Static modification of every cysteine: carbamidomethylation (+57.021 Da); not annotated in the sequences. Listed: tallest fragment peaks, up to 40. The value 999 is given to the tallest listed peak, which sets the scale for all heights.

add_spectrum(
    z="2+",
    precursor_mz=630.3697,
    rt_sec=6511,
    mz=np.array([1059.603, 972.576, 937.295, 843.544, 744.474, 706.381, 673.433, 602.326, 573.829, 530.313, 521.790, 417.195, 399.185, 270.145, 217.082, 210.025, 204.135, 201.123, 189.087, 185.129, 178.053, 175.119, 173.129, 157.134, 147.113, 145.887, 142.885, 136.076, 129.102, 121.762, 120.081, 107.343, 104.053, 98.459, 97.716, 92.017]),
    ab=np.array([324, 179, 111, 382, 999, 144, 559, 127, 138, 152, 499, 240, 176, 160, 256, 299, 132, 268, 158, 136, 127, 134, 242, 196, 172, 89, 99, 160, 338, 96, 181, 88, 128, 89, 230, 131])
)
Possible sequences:
- LSSEVASILRGK | 0.99
Mods: none
Molecular formula: C54H98N16O18
Calculated monoisotopic mass: 1258.7245 Da
Error: +0.3 ppm
Share of listed intensity explained: 68%
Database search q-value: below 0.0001
Residues the ladder does not order: S7-R10
Annotated peaks: [(147.11, "y1"), (204.14, "y2"), (673.43, "y6"), (744.47, "y7"), (843.54, "y8"), (972.58, "y9"), (1059.60, "y10"), (530.31, "y10++"), (573.83, "y11++"), (201.12, "b2"), (417.20, "b4"), (129.10, "y1-H2O"), (521.79, "y10-NH3++"), (270.15, "b3-H2O"), (399.19, "b4-H2O"), (173.13, "a2"), (189.09, "internal-SE-CO"), (217.08, "internal-SE")]

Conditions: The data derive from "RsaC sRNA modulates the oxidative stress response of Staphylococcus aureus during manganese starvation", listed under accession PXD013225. The sample was taken from Staphylococcus aureus. Conditions of this sample: material: cytoplasmic proteins; method: label-free nanoLC-MS/MS. Digestion protease: trypsin.